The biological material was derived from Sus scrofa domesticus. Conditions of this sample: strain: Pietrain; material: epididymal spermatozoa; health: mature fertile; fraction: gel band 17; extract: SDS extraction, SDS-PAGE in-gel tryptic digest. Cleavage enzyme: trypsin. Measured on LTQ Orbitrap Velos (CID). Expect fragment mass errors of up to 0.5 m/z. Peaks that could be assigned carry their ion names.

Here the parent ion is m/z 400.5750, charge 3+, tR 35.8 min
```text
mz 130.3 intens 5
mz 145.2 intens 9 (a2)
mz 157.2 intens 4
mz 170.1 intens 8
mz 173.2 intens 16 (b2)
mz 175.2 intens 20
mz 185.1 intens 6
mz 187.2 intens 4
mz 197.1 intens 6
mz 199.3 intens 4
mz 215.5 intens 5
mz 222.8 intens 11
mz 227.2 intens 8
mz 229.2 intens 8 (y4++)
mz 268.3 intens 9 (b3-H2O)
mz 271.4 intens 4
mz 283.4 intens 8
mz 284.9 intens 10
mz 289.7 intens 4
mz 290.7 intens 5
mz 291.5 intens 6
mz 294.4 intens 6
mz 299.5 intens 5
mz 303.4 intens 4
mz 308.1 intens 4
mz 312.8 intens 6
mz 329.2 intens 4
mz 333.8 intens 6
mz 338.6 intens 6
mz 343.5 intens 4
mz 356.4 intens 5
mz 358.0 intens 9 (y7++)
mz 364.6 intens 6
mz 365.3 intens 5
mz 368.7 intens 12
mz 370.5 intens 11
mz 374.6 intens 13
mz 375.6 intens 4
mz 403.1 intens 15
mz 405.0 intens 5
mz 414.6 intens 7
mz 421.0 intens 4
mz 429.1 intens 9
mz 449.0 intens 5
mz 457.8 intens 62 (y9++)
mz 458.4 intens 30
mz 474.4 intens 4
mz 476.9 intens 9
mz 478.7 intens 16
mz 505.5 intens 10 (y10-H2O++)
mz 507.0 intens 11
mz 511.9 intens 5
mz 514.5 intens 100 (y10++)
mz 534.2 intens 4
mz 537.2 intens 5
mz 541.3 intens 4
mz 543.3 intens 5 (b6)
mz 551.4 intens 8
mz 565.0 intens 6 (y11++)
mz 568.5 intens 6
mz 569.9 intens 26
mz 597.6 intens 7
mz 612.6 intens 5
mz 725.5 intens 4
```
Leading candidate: ATLSIGSIPGRK - 99%
Mods: none
Explained intensity: 37%
Measured neutral mass: 1198.703 Da
Order not shown by the fragments: S4-I5, S7-I8, P9-K12